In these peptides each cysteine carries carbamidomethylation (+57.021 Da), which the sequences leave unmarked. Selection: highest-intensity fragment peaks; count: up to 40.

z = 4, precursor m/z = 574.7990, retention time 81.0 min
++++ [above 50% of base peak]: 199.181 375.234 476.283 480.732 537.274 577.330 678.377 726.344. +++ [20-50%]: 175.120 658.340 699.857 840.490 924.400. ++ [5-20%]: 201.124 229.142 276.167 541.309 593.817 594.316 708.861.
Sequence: EVRPDEPHIIETTTTTTVTR, 0.99
Molecular formula: C97H162N28O36; Mass error: -1.6 ppm; Cleavages seen: 12 of 19; Stretches of unproven order: E1-E6, P7-H8
Explained peaks: 175.120 (y1), 201.124 (a2), 276.167 (y2), 375.234 (y3), 476.283 (y4), 480.732 (b8++), 537.274 (b9++), 577.330 (y5), 593.817 (b10++), 594.316 (b10++ 13C), 658.340 (b11++), 678.377 (y6), 699.857 (b12-H2O++), 708.861 (b12++), 726.344 (b6)

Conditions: Organism of origin: Caenorhabditis elegans. The proteins underwent trypsin digestion. Instrument: Q Exactive HF (fragmentation by HCD).